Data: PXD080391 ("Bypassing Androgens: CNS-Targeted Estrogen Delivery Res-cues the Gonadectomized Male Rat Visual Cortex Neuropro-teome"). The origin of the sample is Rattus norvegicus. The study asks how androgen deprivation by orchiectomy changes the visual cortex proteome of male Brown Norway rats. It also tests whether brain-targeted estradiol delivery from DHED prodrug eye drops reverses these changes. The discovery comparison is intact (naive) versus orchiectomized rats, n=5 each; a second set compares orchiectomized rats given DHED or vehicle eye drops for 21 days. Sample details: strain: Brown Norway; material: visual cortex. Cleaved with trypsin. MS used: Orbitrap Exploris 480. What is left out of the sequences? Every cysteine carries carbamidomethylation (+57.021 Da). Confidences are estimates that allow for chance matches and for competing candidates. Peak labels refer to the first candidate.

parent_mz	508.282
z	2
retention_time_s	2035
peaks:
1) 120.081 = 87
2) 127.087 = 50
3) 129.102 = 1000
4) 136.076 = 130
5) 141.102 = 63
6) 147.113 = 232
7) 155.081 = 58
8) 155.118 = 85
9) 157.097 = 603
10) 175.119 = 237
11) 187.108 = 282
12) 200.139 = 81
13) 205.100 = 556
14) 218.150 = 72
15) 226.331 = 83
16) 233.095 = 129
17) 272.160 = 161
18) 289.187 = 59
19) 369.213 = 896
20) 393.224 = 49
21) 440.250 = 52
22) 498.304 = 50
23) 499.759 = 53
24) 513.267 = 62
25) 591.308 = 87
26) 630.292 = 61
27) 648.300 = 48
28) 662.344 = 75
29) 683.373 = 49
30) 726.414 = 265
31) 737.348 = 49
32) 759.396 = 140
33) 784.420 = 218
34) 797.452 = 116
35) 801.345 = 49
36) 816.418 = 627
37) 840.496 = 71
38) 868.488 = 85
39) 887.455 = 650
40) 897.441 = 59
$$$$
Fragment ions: y1 (175.119) | y4 (591.308) | y5 (662.344) | y6 (759.396) | y7 (816.418) | y8 (887.455) | b2 (200.139)
Possible sequences:
1. KAGPAWMVR, probability 90%
Modified residues: none
Backbone bonds with an ion: 6 of 8
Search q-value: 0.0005
Measured neutral mass: 1014.549 Da
Residues the ladder does not order: W6-V8
Likely also present: RVELLDAAK [z=2] - y1 (147.113) | y2 (218.150) | y3 (289.187) | b4 (498.304) | b6 (726.414) | b7 (797.452) | b8 (868.488)